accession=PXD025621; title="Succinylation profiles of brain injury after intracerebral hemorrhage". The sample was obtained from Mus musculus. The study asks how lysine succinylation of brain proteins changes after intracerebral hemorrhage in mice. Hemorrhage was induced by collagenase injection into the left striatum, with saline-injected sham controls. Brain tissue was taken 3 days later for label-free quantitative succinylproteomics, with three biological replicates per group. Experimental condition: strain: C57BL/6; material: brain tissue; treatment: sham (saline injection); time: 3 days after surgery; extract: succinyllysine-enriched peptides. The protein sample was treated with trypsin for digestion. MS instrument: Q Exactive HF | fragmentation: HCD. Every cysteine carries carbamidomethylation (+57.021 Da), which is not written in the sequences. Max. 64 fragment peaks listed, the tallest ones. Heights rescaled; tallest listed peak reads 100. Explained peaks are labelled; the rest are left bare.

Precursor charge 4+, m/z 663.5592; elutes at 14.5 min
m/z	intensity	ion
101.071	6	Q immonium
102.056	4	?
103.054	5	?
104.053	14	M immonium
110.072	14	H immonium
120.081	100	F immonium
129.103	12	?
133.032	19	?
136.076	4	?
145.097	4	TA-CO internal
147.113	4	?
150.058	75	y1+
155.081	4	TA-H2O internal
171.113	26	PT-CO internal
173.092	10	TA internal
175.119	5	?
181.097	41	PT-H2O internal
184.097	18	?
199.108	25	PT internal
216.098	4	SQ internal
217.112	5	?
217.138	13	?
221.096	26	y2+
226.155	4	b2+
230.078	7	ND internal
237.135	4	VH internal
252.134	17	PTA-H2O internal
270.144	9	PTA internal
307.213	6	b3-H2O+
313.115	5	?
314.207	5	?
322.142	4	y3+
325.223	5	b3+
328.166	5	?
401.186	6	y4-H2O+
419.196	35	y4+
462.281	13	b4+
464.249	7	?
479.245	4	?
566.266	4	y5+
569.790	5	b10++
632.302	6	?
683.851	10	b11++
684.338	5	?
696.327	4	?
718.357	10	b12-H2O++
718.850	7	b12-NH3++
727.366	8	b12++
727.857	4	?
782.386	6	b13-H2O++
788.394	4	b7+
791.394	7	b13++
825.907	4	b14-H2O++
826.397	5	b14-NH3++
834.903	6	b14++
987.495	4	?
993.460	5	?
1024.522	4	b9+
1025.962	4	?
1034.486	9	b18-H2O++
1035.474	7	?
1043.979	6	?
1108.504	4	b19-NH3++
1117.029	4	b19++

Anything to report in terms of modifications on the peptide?
Yes, report succinylation on K11.

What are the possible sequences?
#1 KPVHPNDHVNK(+100.02)SQSSNDTFPTAM - high

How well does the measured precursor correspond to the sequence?
We calculate m/z 663.5593, so the error is -0.2 ppm.

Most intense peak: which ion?
m/z 120.081 = F immonium; the immonium ion of phenylalanine.